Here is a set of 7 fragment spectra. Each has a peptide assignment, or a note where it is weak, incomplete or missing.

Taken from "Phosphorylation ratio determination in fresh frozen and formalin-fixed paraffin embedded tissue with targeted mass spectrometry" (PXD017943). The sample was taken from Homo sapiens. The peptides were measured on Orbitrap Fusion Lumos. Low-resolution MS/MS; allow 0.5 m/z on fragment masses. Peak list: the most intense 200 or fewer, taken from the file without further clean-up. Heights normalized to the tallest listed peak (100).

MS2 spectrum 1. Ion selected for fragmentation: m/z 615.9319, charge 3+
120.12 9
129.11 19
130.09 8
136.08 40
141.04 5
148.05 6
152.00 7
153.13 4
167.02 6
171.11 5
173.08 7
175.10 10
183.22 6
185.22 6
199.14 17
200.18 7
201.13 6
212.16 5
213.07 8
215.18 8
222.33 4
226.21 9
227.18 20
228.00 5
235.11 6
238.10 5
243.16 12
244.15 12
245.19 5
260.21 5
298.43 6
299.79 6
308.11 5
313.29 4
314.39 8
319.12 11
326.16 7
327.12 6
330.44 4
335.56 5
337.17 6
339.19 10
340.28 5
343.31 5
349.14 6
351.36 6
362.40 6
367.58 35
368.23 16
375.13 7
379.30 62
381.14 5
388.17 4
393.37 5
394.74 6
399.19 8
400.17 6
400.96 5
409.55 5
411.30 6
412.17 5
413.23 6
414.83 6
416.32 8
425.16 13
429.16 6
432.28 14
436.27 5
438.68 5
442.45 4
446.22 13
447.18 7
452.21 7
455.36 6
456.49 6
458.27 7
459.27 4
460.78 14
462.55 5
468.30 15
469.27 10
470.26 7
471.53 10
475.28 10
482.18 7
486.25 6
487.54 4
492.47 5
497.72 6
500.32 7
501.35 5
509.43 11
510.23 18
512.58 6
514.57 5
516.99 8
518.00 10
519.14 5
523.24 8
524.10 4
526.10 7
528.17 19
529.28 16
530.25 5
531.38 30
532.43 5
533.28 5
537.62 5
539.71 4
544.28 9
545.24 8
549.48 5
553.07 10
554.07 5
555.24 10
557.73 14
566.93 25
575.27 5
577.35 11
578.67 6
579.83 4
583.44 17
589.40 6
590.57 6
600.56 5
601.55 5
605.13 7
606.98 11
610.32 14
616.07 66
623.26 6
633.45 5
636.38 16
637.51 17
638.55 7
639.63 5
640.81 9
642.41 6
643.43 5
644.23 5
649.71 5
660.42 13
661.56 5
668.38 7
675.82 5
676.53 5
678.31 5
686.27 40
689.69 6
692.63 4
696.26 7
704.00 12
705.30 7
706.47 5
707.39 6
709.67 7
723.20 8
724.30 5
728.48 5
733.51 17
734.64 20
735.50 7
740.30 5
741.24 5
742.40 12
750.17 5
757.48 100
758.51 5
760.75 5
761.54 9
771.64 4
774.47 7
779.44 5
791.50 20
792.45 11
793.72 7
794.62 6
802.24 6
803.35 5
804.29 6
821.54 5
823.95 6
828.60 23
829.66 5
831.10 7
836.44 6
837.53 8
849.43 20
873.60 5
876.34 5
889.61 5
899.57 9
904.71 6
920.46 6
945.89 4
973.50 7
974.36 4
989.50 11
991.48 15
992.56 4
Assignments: [(175.10, "y(1)+ +R"), (319.12, "y(3)+ +SG"), (432.28, "y(4)+ +I"), (531.38, "y(5)+ +V"), (660.42, "y(6)+ +E"), (757.48, "y(7)+ +P"), (379.30, "y(7)++"), (828.60, "y(8)+ +A"), (899.57, "y(9)+ +A"), (637.51, "y(12)++ +PNY"), (429.16, "b(3)+ +T(ph)SC(cam)"), (486.25, "b(4)+ +G"), (475.28, "b(5)-H3PO4+"), (555.24, "b(5)-H2O+"), (686.27, "b(7)-H3PO4+"), (849.43, "b(8)-H3PO4+"), (425.16, "b(8)-H3PO4++"), (460.78, "b(9)-H3PO4++"), (991.48, "b(10)-H3PO4+"), (583.44, "parent-H3PO4+++"), (610.32, "parent-H2O+++"), (136.08, "immonium Y"), (532.43, "y(5)+ M+1"), (661.56, "y(6)+ M+1"), (758.51, "y(7)+ M+1"), (829.66, "y(8)+ M+1"), (992.56, "b(10)-H3PO4+ M+1")]
Sequences that fit:
- T(ph)SC(cam)GSPNYAAPEVISGR: about even
- TSC(cam)GS(ph)PNYAAPEVISGR: less likely
- TS(ph)C(cam)GSPNYAAPEVISGR: less likely

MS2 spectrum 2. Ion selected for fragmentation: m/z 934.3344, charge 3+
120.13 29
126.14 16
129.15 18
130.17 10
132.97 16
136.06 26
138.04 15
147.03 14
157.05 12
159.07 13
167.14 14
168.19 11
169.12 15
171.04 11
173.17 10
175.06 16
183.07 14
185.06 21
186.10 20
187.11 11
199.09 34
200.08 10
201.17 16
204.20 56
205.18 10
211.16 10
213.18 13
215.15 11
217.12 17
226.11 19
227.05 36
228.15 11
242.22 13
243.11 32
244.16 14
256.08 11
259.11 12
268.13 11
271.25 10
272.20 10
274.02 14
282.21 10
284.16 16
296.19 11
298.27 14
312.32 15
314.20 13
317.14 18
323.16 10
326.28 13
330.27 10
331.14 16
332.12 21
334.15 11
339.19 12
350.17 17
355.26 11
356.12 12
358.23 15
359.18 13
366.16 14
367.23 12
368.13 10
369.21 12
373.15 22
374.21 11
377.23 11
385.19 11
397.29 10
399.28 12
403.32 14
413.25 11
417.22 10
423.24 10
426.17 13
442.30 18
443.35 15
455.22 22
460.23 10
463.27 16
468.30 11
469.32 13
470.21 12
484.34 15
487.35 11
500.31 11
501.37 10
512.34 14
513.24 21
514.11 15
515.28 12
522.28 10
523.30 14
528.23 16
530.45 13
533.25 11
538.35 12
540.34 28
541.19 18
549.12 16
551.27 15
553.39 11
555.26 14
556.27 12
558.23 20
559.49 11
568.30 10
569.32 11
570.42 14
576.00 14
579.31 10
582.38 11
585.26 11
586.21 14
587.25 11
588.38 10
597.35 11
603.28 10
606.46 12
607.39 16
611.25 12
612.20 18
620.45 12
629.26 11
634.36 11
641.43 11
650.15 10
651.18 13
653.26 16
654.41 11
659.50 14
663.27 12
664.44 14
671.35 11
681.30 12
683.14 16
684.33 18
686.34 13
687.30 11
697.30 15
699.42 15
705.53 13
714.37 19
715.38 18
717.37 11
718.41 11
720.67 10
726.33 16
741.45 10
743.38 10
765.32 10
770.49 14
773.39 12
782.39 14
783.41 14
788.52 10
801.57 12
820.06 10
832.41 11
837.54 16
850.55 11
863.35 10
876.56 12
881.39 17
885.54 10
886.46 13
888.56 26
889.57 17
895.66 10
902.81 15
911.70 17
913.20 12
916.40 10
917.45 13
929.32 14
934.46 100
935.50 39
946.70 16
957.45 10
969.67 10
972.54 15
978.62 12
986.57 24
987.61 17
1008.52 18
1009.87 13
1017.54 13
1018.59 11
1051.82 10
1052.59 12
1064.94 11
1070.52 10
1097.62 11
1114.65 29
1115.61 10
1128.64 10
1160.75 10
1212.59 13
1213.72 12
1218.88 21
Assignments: [(373.15, "y(3)+ +PEK"), (540.34, "y(4)+ +S(ph)"), (653.26, "y(5)+ +I"), (782.39, "y(6)+ +E"), (986.57, "y(8)+ +GF"), (1212.59, "y(10)+ +PE"), (664.44, "y(11)++ +D"), (551.27, "b(5)+"), (714.37, "b(6)+ +Y"), (881.39, "b(7)+ +S(ph)"), (129.15, "y(1)-H2O+"), (442.30, "y(4)-H3PO4+"), (888.56, "y(8)-H3PO4+"), (1114.65, "y(10)-H3PO4+"), (783.41, "b(7)-H3PO4+"), (120.13, "immonium F"), (136.06, "immonium Y"), (889.57, "y(8)-H3PO4+ M+1"), (987.61, "y(8)+ M+1"), (1213.72, "y(10)+ M+1")]
Sequences that fit:
- SSC(cam)SEYS(ph)PSIES(ph)DPEGFEIS(ph)PEK: about even
- SSC(cam)SEYS(ph)PS(ph)IESDPEGFEIS(ph)PEK: less likely
- SSC(cam)SEYSPS(ph)IES(ph)DPEGFEIS(ph)PEK: less likely
Taxon: Homo sapiens

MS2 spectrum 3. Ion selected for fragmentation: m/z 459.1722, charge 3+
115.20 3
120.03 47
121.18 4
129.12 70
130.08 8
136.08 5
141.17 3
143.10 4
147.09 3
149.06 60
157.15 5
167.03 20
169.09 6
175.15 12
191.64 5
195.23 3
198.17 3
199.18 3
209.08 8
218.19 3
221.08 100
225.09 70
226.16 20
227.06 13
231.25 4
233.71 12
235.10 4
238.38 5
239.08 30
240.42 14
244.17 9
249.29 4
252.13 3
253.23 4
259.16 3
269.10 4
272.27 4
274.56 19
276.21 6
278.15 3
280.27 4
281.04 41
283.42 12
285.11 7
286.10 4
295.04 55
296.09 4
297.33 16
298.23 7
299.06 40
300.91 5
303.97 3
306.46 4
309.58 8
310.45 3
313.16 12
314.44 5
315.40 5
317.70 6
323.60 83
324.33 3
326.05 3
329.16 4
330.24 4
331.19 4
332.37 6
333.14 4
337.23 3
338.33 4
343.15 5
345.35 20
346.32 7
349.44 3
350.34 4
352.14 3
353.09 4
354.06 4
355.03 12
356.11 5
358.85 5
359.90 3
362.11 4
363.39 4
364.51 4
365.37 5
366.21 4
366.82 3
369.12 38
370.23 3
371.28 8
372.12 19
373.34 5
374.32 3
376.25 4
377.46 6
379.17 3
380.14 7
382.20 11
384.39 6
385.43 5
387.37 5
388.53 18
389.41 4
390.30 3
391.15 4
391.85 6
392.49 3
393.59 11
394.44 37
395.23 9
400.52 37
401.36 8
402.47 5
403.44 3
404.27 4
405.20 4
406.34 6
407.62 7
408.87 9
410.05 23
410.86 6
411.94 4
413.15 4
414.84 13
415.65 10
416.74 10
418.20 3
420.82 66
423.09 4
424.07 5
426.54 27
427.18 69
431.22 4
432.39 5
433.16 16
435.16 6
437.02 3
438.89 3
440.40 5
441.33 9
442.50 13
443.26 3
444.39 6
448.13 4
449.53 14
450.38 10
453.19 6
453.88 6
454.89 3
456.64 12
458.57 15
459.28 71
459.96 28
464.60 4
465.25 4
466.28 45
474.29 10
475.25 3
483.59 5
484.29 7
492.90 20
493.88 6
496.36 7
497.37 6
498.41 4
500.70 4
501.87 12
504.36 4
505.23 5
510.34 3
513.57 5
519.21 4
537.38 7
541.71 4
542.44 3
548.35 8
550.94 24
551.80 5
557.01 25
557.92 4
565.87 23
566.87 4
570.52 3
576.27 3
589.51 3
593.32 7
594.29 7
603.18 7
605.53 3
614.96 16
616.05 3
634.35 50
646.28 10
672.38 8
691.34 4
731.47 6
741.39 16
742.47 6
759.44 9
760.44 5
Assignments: nothing assigned
Sequences that fit: no peptide assigned

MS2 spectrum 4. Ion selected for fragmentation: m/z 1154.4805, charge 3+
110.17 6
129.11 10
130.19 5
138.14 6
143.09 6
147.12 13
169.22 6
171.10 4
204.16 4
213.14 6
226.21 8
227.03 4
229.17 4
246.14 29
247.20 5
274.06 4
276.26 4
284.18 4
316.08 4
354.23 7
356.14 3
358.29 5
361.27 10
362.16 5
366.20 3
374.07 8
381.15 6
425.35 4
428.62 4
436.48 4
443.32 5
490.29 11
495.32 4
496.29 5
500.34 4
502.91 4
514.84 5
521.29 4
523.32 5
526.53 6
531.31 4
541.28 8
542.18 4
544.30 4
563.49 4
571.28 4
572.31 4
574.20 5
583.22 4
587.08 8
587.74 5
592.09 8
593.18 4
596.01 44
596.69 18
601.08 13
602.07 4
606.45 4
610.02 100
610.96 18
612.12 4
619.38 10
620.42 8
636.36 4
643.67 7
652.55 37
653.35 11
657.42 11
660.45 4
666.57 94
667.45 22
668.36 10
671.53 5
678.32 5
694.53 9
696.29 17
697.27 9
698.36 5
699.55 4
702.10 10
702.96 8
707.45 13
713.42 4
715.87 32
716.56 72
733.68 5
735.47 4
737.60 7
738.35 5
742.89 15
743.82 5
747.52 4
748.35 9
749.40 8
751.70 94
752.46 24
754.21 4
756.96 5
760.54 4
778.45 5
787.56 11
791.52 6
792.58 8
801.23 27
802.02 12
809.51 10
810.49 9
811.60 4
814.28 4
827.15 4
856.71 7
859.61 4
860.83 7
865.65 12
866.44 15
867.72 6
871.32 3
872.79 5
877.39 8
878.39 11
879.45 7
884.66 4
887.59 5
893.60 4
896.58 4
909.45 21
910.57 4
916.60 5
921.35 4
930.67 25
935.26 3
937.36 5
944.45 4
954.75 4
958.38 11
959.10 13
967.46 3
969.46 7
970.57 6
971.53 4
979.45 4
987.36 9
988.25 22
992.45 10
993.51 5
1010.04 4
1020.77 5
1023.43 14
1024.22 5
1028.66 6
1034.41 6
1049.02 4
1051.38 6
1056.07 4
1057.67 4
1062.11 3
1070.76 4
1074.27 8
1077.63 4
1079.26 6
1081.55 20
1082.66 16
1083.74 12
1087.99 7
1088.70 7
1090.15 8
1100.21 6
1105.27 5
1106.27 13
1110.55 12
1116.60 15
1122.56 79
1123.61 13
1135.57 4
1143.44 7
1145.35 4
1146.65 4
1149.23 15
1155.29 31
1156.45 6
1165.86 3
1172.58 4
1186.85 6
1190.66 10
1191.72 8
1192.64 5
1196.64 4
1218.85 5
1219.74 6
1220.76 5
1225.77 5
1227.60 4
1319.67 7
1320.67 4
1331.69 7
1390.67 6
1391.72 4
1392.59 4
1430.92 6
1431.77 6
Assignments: nothing assigned
Sequences that fit: none found

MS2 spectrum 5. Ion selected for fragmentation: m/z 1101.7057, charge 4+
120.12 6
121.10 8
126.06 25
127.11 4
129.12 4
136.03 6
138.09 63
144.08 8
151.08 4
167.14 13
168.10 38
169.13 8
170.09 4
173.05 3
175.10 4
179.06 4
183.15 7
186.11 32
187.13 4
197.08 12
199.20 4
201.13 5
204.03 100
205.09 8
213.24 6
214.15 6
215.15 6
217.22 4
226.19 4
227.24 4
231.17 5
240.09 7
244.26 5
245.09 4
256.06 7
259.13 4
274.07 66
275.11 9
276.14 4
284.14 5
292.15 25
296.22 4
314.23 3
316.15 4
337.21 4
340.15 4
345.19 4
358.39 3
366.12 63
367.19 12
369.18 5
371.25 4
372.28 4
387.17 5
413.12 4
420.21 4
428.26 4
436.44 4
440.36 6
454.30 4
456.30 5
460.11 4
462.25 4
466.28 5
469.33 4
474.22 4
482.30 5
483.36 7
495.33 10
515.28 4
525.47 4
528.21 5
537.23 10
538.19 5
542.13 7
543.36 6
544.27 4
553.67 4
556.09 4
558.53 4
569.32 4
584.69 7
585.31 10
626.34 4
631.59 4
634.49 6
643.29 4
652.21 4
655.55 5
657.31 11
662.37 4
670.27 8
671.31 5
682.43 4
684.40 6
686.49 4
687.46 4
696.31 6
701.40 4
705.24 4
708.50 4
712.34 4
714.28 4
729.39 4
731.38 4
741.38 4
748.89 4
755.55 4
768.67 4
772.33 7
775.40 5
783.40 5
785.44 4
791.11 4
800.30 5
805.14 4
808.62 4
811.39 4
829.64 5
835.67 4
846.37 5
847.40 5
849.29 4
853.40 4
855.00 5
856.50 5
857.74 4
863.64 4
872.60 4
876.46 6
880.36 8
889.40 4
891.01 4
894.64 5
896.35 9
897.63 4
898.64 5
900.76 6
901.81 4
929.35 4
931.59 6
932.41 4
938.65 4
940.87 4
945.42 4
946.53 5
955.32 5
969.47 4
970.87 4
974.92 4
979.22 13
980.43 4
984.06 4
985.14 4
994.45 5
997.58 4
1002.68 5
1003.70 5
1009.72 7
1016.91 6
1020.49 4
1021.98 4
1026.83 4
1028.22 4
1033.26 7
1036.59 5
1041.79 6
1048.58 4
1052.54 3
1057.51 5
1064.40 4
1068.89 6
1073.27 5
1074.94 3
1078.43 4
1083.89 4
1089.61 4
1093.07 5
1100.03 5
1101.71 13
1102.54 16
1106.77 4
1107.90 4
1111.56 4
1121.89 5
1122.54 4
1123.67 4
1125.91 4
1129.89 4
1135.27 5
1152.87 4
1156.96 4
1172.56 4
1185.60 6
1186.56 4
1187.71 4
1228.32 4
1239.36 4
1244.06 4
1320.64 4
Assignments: nothing assigned
Sequences that fit: none found

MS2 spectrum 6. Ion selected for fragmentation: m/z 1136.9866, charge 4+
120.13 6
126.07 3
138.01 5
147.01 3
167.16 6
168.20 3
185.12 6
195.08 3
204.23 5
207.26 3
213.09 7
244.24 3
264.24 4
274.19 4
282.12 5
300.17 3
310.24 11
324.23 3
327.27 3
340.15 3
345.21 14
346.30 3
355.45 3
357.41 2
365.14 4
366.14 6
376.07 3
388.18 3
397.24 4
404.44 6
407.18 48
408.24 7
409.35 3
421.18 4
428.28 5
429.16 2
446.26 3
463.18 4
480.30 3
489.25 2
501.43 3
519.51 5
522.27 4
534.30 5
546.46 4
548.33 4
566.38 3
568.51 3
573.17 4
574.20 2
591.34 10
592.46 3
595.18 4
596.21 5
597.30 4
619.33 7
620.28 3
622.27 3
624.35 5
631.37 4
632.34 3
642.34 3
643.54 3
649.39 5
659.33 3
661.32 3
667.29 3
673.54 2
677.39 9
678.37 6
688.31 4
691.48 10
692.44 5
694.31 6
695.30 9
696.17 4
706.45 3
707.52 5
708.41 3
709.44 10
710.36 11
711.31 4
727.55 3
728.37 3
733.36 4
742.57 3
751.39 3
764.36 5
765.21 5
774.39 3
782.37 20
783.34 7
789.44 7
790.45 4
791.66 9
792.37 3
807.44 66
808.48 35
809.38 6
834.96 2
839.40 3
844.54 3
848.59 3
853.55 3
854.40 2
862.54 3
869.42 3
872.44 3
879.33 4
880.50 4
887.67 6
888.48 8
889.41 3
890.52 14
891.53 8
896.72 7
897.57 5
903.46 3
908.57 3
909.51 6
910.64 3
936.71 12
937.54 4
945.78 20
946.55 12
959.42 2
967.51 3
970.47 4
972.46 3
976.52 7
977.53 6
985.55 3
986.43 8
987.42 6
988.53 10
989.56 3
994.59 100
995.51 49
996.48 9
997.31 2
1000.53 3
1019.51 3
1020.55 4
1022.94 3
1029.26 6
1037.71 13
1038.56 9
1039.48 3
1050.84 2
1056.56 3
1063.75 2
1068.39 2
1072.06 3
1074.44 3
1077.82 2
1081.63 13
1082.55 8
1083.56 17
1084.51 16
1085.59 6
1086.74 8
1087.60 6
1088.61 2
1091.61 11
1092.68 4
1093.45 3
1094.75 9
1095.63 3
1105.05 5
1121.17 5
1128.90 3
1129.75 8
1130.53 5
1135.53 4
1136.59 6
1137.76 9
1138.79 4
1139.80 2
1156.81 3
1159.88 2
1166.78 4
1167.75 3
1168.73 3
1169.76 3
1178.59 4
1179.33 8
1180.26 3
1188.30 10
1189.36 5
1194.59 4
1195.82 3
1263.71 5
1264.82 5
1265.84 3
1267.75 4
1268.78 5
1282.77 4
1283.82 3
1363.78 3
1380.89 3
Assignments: [(710.36, "y(6)+"), (807.44, "y(7)+ +P"), (988.53, "y(8)+ +T(ph)"), (791.66, "y(13)++"), (624.35, "b(6)+"), (695.30, "b(7)+ +A"), (782.37, "b(8)+ +S"), (1091.61, "b(11)+ +PDP"), (1094.75, "b(21)++"), (428.28, "y(4)-H3PO4+"), (709.44, "y(7)-H3PO4+"), (890.52, "y(8)-H3PO4+"), (677.39, "b(7)-H2O+"), (345.21, "y(3)+ or a(3)+"), (945.78, "y(17)-H3PO4++ or y(16)++"), (994.59, "b(10)+ or y(17)++"), (120.13, "immonium F"), (696.17, "b(7)+ M+1"), (711.31, "y(6)+ M+1"), (783.34, "b(8)+ M+1"), (808.48, "y(7)+ M+1"), (891.53, "y(8)-H3PO4+ M+1"), (989.56, "y(8)+ M+1"), (1092.68, "b(11)+ M+1")]
Sequences that fit:
- DQEGGHASPDPPPELC(cam)SQGDLSVPSPPPDPDSFFT(ph)PPST(ph)PTK: highly likely
Taxon: Homo sapiens

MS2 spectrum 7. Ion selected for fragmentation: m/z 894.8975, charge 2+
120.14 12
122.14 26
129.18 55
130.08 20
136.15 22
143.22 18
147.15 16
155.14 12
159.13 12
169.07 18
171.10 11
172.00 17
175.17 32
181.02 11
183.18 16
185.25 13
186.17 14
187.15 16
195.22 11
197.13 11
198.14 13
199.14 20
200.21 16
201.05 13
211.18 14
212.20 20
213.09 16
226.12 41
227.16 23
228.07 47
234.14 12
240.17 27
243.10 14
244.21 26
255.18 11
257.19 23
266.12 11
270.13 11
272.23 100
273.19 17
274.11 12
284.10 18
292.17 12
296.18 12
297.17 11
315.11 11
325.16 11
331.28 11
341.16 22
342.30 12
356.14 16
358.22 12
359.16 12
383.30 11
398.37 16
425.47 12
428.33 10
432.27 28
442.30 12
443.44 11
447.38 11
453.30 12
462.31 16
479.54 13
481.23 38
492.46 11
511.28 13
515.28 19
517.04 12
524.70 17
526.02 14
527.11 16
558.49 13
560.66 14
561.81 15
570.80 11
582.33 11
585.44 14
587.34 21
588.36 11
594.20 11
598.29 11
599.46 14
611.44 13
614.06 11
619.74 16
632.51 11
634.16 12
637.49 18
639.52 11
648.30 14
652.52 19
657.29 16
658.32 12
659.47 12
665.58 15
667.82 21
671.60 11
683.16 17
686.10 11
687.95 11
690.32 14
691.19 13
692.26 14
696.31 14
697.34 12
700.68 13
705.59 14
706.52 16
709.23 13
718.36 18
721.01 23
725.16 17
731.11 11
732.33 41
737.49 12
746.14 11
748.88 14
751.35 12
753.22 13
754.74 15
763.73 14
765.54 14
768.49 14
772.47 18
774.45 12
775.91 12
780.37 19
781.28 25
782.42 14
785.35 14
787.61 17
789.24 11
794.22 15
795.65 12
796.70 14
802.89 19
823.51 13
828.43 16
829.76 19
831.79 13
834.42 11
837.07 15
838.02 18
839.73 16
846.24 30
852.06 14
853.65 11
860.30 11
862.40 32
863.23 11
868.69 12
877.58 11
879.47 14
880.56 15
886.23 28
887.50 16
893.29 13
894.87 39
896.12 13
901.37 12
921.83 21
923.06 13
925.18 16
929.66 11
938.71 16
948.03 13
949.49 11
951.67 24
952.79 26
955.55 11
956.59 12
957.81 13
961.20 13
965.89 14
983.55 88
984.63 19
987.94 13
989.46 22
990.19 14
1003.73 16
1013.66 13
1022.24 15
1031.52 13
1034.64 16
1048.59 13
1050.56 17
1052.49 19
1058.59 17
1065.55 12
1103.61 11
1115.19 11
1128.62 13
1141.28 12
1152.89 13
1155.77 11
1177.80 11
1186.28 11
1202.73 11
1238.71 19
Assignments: [(175.17, "y(1)+ +R"), (432.27, "y(3)+ +PC(cam)"), (718.36, "y(6)+ +GTQ"), (983.55, "y(9)+ +PPA"), (228.07, "b(2)+ +VQ"), (325.16, "b(3)+ +P"), (453.30, "b(4)+ +Q"), (1128.62, "b(10)+"), (211.18, "b(2)-NH3+"), (159.13, "immonium W"), (984.63, "y(9)+ M+1")]
Sequences that fit:
- VQPQWS(ph)PPAGTQPC(cam)R: almost certain
Taxon: Homo sapiens